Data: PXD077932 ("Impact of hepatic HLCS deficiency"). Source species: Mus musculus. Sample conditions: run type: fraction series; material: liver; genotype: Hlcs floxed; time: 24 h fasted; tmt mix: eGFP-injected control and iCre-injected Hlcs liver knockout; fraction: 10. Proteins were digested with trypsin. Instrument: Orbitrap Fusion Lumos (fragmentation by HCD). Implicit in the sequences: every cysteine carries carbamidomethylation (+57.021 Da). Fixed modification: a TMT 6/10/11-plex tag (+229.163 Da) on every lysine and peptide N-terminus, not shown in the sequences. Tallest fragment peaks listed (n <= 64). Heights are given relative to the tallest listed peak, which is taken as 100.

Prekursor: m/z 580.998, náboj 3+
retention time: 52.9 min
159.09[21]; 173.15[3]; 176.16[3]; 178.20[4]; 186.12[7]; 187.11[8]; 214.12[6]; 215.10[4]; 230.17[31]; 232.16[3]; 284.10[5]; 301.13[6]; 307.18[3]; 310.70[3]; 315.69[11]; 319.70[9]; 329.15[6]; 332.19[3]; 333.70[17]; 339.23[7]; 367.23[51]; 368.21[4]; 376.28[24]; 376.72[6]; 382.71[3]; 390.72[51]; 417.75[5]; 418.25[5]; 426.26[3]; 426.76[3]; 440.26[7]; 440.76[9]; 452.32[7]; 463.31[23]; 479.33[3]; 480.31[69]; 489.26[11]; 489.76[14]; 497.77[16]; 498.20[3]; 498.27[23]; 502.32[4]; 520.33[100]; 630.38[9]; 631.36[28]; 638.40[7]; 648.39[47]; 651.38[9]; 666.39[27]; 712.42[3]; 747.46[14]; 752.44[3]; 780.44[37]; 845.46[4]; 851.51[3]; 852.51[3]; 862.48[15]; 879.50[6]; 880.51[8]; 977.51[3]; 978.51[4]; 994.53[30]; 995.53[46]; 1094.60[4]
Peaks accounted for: y1 +K (376.28); y2 +S (463.31); y2^2+ (232.16); y3 +G (520.33); y4 +Q (648.39); y5 +V (747.46); y6 +D (862.48); b1 +H (367.23); b2 +L (480.31); b3 +W (666.39); b3^2+ (333.70); b4 +N (780.44); b4^2+ (390.72); b5 +V (879.50); b5^2+ (440.26); b6 +D (994.53); b6^2+ (497.77); y3-18 (502.32); y4-18 (630.38); y4-17 (631.36); y4-18^2+ (315.69); y6-17 (845.46); b6-17 (977.51); b6-17^2+ (489.26); a1 (339.23); a2 (452.32); a3 (638.40); a4 (752.44); a5 (851.51); internal NV-28 (186.12); internal VD-28 (187.11); internal NV (214.12); internal VD (215.10); internal WN (301.13); internal NVD (329.15); imm. W (159.09); intact tag (230.17); a5 iso1 (852.51)
What it could be:
1. HLWNVDVQGSK	0.99
Modifications: only the fixed ones
Chemical formula: C73[13C]8H127N19[15N]2O21
Monoisotopic mass: 1739.9724 Da
Share of listed intensity explained: 79%
Taxon: Mus musculus
Neutral mass: 1739.972 Da